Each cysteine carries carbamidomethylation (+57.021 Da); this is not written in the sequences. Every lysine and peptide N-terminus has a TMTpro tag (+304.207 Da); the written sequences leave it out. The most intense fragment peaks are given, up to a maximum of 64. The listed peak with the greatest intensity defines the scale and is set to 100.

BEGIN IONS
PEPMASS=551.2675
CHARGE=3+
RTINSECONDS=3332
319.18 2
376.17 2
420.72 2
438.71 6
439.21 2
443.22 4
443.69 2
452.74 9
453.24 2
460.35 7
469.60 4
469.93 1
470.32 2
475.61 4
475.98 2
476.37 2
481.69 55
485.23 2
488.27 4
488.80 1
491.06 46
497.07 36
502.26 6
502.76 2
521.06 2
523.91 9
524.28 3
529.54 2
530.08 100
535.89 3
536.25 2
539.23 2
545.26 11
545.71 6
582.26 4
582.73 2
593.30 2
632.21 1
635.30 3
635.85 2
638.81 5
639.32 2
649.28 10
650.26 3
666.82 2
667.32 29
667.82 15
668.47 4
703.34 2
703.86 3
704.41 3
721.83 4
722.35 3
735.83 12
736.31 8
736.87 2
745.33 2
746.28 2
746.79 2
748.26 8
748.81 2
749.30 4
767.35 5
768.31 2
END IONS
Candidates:
#1 LSM[Oxidation]DHVCLGHY	99%
Precursor error: -0.7 ppm
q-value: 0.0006
Protein match: Legumain (LGMN, G7MZ11)
Location: 423-433
Species: Macaca mulatta
Neutral mass: 1650.781 Da
Fragment annotation: 649.28: y5, 748.26: y6, 767.35: b4, 452.74: b5(2+), 667.32: b9(2+), 735.83: b10(2+), 491.06: b10(3+), 545.26: prec-H2O(3+), 650.26: y5 isotope, 768.31: b4 isotope

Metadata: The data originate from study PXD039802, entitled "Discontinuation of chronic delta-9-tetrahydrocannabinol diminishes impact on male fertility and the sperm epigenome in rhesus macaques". Origin (species): Macaca mulatta. Sample conditions: run type: fraction series; material: seminal fluid; mixed conditions: pre-THC, moderate THC, heavy THC and post-discontinuation samples plus pooled reference. The enzyme used for digestion was trypsin. For these measurements the instrument was Orbitrap Fusion. The fragment scans are low resolution (about ±0.5 m/z).